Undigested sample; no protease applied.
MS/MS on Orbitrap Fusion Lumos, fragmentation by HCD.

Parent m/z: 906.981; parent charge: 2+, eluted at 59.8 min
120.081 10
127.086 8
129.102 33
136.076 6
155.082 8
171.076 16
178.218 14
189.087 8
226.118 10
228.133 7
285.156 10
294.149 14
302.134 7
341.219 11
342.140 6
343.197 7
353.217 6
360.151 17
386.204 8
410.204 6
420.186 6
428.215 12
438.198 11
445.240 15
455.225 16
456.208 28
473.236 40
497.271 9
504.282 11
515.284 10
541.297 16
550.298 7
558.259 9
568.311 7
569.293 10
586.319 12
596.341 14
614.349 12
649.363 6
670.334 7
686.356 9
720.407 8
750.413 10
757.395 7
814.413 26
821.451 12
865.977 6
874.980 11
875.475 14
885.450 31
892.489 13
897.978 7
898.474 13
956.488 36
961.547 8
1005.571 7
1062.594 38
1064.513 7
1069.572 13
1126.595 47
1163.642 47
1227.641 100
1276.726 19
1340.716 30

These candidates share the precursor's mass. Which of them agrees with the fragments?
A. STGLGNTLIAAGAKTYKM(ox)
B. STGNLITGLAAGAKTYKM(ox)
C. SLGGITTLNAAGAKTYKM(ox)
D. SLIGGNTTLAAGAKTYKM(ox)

Select B (STGNLITGLAAGAKTYKM(ox)).

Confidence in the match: 99%
Explained peaks: 294.149 -> y2+ | 558.259 -> y4+ | 686.356 -> y5+ | 757.395 -> y6+ | 814.413 -> y7+ | 885.450 -> y8+ | 956.488 -> y9+ | 1069.572 -> y10+ | 1126.595 -> y11+ | 1227.641 -> y12+ | 1340.716 -> y13+ | 189.087 -> b2+ | 360.151 -> b4+ | 473.236 -> b5+ | 586.319 -> b6+ | 750.413 -> y7-CH4SO+ | 821.451 -> y8-CH4SO+ | 892.489 -> y9-CH4SO+ | 1005.571 -> y10-CH4SO+ | 1062.594 -> y11-CH4SO+ | 1163.642 -> y12-CH4SO+ | 1276.726 -> y13-CH4SO+ | 171.076 -> b2-H2O+ | 342.140 -> b4-H2O+ | 455.225 -> b5-H2O+ | 456.208 -> b5-NH3+ | 568.311 -> b6-H2O+ | 569.293 -> b6-NH3+ | 445.240 -> a5+ | 874.980 -> precursor-CH4SO++ | 897.978 -> precursor-H2O++ | 898.474 -> precursor-NH3++ | 228.133 -> int(NL) | 285.156 -> int(GNL) | 341.219 -> int(NLI) | 343.197 -> int(TGLA) | 386.204 -> int(TGNL) | 136.076 -> immonium Y | 875.475 -> precursor-CH4SO++ isotope